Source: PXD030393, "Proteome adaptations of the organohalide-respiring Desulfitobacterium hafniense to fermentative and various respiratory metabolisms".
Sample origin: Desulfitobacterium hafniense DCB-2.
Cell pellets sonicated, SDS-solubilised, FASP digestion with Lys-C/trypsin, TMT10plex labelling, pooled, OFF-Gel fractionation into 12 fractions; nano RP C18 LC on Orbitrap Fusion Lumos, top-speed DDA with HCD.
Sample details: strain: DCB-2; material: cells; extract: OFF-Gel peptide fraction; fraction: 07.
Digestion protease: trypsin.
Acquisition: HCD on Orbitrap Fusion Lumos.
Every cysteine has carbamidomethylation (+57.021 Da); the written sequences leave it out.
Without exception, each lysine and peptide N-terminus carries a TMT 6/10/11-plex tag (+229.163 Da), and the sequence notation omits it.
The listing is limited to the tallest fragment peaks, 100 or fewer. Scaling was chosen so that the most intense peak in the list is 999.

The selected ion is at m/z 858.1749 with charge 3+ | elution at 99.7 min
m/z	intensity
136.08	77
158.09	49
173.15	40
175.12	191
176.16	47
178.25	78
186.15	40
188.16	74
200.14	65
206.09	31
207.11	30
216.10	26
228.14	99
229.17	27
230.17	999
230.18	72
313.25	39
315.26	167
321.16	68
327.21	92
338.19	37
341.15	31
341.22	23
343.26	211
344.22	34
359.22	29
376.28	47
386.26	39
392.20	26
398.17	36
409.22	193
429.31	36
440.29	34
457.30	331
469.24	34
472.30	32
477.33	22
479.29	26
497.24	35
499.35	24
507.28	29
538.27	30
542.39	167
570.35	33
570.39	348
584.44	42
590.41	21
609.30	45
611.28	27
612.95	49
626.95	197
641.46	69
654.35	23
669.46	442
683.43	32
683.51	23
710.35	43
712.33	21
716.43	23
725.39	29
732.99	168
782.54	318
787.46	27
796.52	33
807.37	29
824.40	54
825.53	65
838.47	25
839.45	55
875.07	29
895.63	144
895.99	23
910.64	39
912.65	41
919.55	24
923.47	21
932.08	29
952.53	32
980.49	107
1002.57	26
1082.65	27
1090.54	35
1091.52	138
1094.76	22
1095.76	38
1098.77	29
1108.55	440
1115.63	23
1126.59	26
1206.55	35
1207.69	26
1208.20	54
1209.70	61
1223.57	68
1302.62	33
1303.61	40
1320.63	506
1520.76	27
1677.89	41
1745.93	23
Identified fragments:
ion	m/z
y(1) +R	175.12
y(2) +Y	338.19
y(3) +A	409.22
y(4) +E	538.27
y(5) +A	609.30
y(6) +T	710.35
y(7) +N	824.40
y(8) +V	923.47
y(9) +G	980.49
y(10) +Q	1108.55
y(11) +D	1223.57
y(12) +P	1320.63
y(13) +K	1677.89
y(13)(2+)	839.45
y(14)(2+) +I	895.99
y(15)(2+) +L	952.53
y(18)(2+) +NLV	1115.63
b(1) +I	343.26
b(2) +N	457.30
b(3) +L	570.39
b(4) +V	669.46
b(5) +L	782.54
b(6) +I	895.63
b(7)(2+) +K	626.95
b(9)(2+) +PD	732.99
b(11)(2+) +QG	825.53
b(12)(2+) +V	875.07
b(13)(2+) +N	932.08
b(16)(2+) +TAE	1082.65
y(1)-NH3	158.09
y(2)-NH3	321.16
y(3)-NH3	392.20
y(7)-NH3	807.37
y(10)-H2O	1090.54
y(10)-NH3	1091.52
y(11)-NH3	1206.55
y(12)-H2O	1302.62
y(12)-NH3	1303.61
a(1)	315.26
a(2)	429.31
a(3)	542.39
a(4)	641.46
NL-CO internal	200.14
NT internal	216.10
NL internal	228.14
NLV internal	327.21
PDQ internal	341.15
PDQG internal	398.17
NLVL internal	440.29
PDQGV internal	497.24
KPD internal	570.35
LIK internal	584.44
PDQGVN internal	611.28
IKPD internal	683.43
VLIK internal	683.51
Imm-Y	136.08
cleaved tag	230.17
Putative peptide: INLVLIKPDQGVNTAEAYR (prob. 99%)
Modified residues: only the fixed ones; Chemical formula: C110[13C]8H196N28[15N]2O33; Mass error: +9.3 ppm; Backbone bonds with an ion: 18 of 18; Stretches of unproven order: none